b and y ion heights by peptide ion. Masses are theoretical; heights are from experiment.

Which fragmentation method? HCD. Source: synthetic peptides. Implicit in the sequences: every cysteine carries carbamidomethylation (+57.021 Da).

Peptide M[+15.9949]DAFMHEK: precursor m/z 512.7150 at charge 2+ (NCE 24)
762.360[100.0] y6+
691.323[98.4] y5+
263.070[97.0] b2+
334.107[68.7] b3+
413.214[49.7] y3+
544.255[41.7] y4+
147.113[29.4] y1+
276.155[27.9] y2+
877.387[16.9] y7+
878.317[16.6] b7+

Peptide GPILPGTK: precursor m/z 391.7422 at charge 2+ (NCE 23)
402.235[100.0] y4+
515.319[84.3] y5+
628.403[84.1] y6+
155.081[50.5] b2+
363.231[42.0] y7++
268.166[37.0] b3+
381.250[12.7] b4+
305.182[4.0] y3+
147.113[1.9] y1+
248.160[1.9] y2+
314.705[1.6] y6++
725.456[0.9] y7+
636.372[0.7] b7+
478.302[0.5] b5+
535.324[0.3] b6+
201.621[0.3] y4++
258.163[0.2] y5++

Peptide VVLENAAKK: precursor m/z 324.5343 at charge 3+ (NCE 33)
660.367[100.0] y6+
275.208[96.0] y2+
147.113[83.2] y1+
531.325[64.0] y5+
346.245[43.6] y3+
417.282[37.1] y4+
199.144[27.3] b2+
773.452[24.3] y7+

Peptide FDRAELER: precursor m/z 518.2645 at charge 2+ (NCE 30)
387.217[100.0] y6++
175.119[65.9] y1+
861.410[33.0] b7+
617.325[26.7] y5+
619.283[22.6] b5+
417.246[17.5] y3+
732.367[14.5] b6+
546.288[9.2] y4+
419.204[8.6] b3+
263.103[6.9] b2+
444.730[6.0] y7++
304.162[3.8] y2+
490.241[2.8] b4+
888.453[1.5] y7+

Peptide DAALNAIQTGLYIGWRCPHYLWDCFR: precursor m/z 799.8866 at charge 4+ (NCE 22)
942.785[100.0] y22+++
258.108[69.1] b3+
881.091[52.6] y20+++
843.397[42.6] y19+++
904.770[39.0] y21+++
980.479[37.1] y23+++
187.071[32.2] b2+
371.193[21.9] b4+
905.776[17.7] b23+++
1004.158[16.1] y24+++
556.273[15.8] b6+
485.235[7.3] b5+
767.028[7.0] y17+++
669.357[4.0] b7+
872.462[3.9] b16++
926.912[2.4] y13++
898.463[2.3] b9+
618.277[2.2] y13+++
175.119[1.9] y1+

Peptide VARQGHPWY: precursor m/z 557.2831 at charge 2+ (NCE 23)
649.353[100.0] b6+
465.213[68.5] y3+
466.746[53.6] b8++
373.706[13.0] b7++
368.160[5.5] y2+
325.180[4.9] b6++
507.749[2.6] y8++
512.294[2.0] b5+
327.214[1.8] b3+
472.230[1.8] y7++
455.272[1.2] b4+
746.406[1.1] b7+
602.272[0.9] y4+
943.453[0.8] y7+
787.352[0.7] y6+
659.294[0.7] y5+
171.113[0.6] b2+
182.081[0.4] y1+
1014.490[0.3] y8+

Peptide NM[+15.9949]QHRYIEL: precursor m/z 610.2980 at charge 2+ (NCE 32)
830.452[100.0] y6+
423.687[91.1] b6++
958.510[88.9] y7+
544.751[71.4] b8++
693.393[56.3] y5+
342.156[46.0] b5++
480.229[44.4] b7++
262.086[43.6] b2+
683.304[21.7] b5+
132.102[18.7] y1+
846.368[18.3] b6+
261.145[16.9] y2+
553.277[12.6] y8++
390.144[10.7] b3+
415.730[7.7] y6++
527.203[6.8] b4+
1088.494[5.7] b8+
479.759[4.5] y7++

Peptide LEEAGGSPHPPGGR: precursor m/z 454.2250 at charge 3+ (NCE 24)
559.771[100.0] y12++
495.249[47.0] y11++
243.134[42.6] b2+
459.731[37.8] y10++
483.267[35.4] y5+
624.292[26.5] y13++
359.193[10.5] y7++
372.177[7.2] b3+
717.379[5.6] y7+
431.220[5.5] y9++
386.215[4.3] y4+
242.137[4.0] y5++
402.709[3.2] y8++
443.214[2.1] b4+
310.667[2.0] y6++
620.326[1.8] y6+
918.454[1.1] y10+
439.704[0.7] b9++
878.400[0.5] b9+
289.162[0.5] y3+
175.119[0.5] y1+
804.411[0.5] y8+
989.491[0.4] y11+
861.433[0.4] y9+
500.235[0.2] b5+
644.289[0.2] b7+
232.140[0.2] y2+
557.257[0.1] b6+
741.341[0.1] b8+

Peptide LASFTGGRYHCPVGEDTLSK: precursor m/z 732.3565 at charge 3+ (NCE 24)
1005.971[100.0] y18++
625.790[89.7] b11++
945.489[84.7] y9+
888.920[79.5] y16++
838.396[77.4] y15++
723.851[34.2] b13++
1041.489[31.9] y19++
962.455[31.8] y17++
185.128[25.1] b2+
553.263[17.7] y10++
448.277[17.3] y4+
545.775[17.2] b10++
981.462[15.3] b18++
874.396[14.2] b16++
272.160[13.7] b3+
1250.573[13.7] b11+
749.368[13.6] y7+
924.920[13.2] b17++
147.113[12.2] y1+
809.886[11.2] y14++
621.793[10.3] y11++
234.145[10.1] y2+